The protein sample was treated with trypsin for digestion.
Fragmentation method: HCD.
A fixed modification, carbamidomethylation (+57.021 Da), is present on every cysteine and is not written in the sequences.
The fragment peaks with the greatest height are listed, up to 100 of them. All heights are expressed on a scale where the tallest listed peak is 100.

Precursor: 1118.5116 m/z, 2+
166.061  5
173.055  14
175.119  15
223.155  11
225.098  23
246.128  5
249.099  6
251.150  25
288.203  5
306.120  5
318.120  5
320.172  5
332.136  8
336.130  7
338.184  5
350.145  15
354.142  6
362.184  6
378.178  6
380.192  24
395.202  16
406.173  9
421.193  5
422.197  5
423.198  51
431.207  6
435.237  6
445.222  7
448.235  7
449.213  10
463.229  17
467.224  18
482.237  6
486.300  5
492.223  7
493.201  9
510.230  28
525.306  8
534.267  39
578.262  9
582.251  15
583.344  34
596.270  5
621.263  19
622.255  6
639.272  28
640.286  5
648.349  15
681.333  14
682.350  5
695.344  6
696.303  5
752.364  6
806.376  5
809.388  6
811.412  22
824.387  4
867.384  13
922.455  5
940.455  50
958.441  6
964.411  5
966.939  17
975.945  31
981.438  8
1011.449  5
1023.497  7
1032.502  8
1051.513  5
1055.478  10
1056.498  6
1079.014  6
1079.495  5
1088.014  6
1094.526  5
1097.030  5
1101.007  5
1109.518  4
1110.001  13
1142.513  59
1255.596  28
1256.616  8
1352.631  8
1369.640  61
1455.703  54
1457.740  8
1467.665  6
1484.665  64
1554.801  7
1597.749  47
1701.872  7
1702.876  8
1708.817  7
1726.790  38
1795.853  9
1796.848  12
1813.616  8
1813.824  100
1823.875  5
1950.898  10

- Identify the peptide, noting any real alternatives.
  1. (carb)-ELHSELDNLSDEYLSCLR, almost certain

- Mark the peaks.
  y(15) at 1813.824, y(12) at 1484.665, y(11) at 1369.640, y(9) at 1142.513, b(3) at 423.198, y(7) at 940.455, y(13) at 1597.749, y(14) at 1726.790, y(16)^2+ at 975.945, y(10) at 1255.596, b(4) at 510.230, b(5) at 639.272, internal-LH at 251.150, internal-HS at 225.098, y(6) at 811.412, b(5)-H2O at 621.263, internal-LHSE at 467.224, y(16)-H2O^2+ at 966.939, a(3) at 395.202, y(1) at 175.119, y(5) at 648.349, b(1) at 173.055, b(7) at 867.384, prec-NH3^2+ at 1110.001, internal-LH-CO at 223.155, y(8) at 1055.478, y(16) at 1950.898, b(4)-H2O at 492.223, internal-HSE-H2O at 336.130, y(3) at 448.235, internal-HSE at 354.142, y(3)-NH3 at 431.207, b(6) at 752.364, a(4) at 482.237, internal-LHS at 338.184, internal-LHS-H2O at 320.172, y(2) at 288.203

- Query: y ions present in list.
  y1, y2, y3, y5, y6, y7, y8, y9, y10, y11, y12, y13, y14, y15 and y16.

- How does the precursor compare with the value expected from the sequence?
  -1.2 ppm, based on a calculated m/z of 1118.5130.

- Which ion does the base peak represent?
  The ion observed at m/z 1813.824 is y(15). It represents the last 15 residues (SELDNLSDEYLSCLR), charge 1+.

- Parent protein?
  TRAF3-interacting JNK-activating modulator (TRAF3IP3, Q9Y228), residues 486 to 503.